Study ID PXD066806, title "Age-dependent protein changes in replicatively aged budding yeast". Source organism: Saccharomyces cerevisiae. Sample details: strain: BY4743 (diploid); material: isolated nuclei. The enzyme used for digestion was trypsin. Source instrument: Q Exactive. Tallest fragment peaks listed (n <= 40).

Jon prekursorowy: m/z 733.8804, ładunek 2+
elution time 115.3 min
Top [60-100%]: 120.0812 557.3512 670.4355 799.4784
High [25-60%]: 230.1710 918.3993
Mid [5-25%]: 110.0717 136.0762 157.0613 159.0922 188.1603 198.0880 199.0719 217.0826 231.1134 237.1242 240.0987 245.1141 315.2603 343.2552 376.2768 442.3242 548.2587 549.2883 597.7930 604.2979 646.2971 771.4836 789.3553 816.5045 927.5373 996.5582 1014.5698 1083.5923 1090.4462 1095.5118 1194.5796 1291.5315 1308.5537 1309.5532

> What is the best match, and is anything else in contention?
{"[TMT6plex]-IVDLEQSSEFA": 0.99}

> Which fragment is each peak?
- 120.0812: F immonium
- 199.0719: internal SE-H2O
- 217.0826: internal SE
- 230.1710: cleaved tag
- 237.1242: y2
- 315.2603: a1
- 343.2552: b1
- 442.3242: b2
- 557.3512: b3
- 670.4355: b4
- 771.4836: a5
- 799.4784: b5
- 927.5373: b6
- 996.5582: b7-H2O
- 1014.5698: b7
- 1083.5923: b8-H2O